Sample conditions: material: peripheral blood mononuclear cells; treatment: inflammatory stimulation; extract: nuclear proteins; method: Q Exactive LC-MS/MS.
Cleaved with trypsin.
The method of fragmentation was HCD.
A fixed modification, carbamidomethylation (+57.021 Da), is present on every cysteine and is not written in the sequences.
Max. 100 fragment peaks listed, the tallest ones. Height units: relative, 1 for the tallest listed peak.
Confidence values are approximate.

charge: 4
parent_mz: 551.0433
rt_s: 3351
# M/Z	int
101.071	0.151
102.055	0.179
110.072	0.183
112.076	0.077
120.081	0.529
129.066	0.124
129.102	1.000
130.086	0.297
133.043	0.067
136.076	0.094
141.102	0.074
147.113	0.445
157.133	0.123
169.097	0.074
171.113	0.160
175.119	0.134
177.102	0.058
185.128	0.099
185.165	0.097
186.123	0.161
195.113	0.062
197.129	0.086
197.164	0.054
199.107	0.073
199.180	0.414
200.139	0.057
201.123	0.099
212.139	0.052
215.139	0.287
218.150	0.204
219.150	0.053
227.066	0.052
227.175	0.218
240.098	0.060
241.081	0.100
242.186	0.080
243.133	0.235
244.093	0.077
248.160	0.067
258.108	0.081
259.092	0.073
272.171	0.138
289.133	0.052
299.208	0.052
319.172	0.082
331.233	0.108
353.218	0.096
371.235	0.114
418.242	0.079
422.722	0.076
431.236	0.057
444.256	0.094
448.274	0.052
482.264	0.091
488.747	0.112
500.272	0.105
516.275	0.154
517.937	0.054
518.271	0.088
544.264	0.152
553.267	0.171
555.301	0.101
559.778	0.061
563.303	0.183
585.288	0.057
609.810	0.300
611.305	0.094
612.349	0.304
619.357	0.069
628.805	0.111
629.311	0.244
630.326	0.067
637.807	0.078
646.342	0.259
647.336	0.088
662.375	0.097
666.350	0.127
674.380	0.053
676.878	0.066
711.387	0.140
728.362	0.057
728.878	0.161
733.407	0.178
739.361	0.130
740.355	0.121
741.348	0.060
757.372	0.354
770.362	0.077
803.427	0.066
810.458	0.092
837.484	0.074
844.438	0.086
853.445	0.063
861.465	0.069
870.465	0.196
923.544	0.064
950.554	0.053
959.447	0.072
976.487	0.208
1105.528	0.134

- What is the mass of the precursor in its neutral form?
  From (m/z − 1.00728) × 4 we get 2200.144 Da.

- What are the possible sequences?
  #1 KLEEEQIILEDQNCKLAK	99%

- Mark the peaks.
  129.102: y1-H2O, 147.113: y1, 757.372: b6, 609.810: y10++, 130.086: y1-NH3, 629.311: b5, 976.487: y8, 218.150: y2, 870.465: b7, 102.055: Imm-E, 733.407: y6, 553.267: y9++, 544.264: y9-H2O++, 101.071: Imm-Q, 1105.528: y9, 739.361: b6-H2O, 666.350: y11++, 740.355: b6-NH3, 488.747: y8++, 331.233: y3, 500.272: b4, 201.123: y2-NH3, 353.218: b3-H2O, 611.305: b5-H2O, 482.264: y12+++, 844.438: y7-NH3, 242.186: b2, 422.722: y7-NH3++, 959.447: y8-NH3, 861.465: y7, 619.357: y5, 133.043: Imm-C(cam), 200.139: y2-H2O, 431.236: y7++

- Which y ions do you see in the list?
  y1, y2, y3, y5, y6, y7, y8, y9, y10, y11 and y12.

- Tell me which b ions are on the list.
  b2, b4, b5, b6 and b7.

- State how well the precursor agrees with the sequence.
  The calculated m/z comes out at 551.0425, for an error of +1.4 ppm.